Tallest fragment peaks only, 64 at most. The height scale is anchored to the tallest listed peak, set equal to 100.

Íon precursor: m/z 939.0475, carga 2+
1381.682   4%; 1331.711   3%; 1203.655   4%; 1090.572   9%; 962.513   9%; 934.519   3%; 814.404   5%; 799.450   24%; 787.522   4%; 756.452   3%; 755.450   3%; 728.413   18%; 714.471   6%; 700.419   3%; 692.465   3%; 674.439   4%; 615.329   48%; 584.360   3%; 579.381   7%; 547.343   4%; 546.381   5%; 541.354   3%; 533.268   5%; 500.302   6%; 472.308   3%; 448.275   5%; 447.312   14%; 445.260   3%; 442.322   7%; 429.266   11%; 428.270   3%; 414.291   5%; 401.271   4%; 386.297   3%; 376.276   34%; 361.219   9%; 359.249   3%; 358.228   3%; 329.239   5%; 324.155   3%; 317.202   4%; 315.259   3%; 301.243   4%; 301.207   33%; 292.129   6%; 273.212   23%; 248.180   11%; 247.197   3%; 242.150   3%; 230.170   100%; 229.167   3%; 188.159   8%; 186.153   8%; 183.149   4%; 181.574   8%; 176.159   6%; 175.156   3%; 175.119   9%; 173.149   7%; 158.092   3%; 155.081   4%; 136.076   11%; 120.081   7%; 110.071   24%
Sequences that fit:
- [TMT6plex]-AQADLAYQLQVAK[TMT6plex] (0.99)
Theoretical neutral mass: 1876.0824 Da | Error: -1.0 ppm | Intensity explained: 65% | Cleavages seen: 12 of 12 | Protein match: Flotillin-1 (Flot1, O08917) | Position in protein: 232-244 | Organism: Mus musculus | Order not shown by the fragments: none
Marked peaks: {"imm. Y": 136.08, "intact tag": 230.17, "internal QL": 242.15, "a1+": 273.21, "internal YQ": 292.13, "b1+": 301.21, "y1-NH3+": 359.25, "y1+": 376.28, "a2+": 401.27, "b2+": 429.27, "y2+": 447.31, "a3+": 472.31, "b3+": 500.30, "internal YQLQ": 533.27, "y3+": 546.38, "b4+": 615.33, "y4+": 674.44, "a5+": 700.42, "b5+": 728.41, "y5+": 787.52, "b6+": 799.45, "a7+": 934.52, "b7+": 962.51, "b8+": 1090.57, "b9+": 1203.66, "b10+": 1331.71}

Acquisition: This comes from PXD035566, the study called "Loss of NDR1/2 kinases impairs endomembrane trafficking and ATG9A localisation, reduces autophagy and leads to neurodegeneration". Organism(s): Mus musculus. Conditions of this sample: strain: C57BL/6J background; material: hippocampus; time: postnatal day 20; extract: total proteome (phospho-enrichment flow-through), high-pH reversed-phase fraction; tmt mix: 5 control and 5 Ndr1/2 double knockout hippocampi; fraction: high-pH fraction 4. Cleaved with trypsin. Mass spectrometer Orbitrap Eclipse, fragmentation HCD.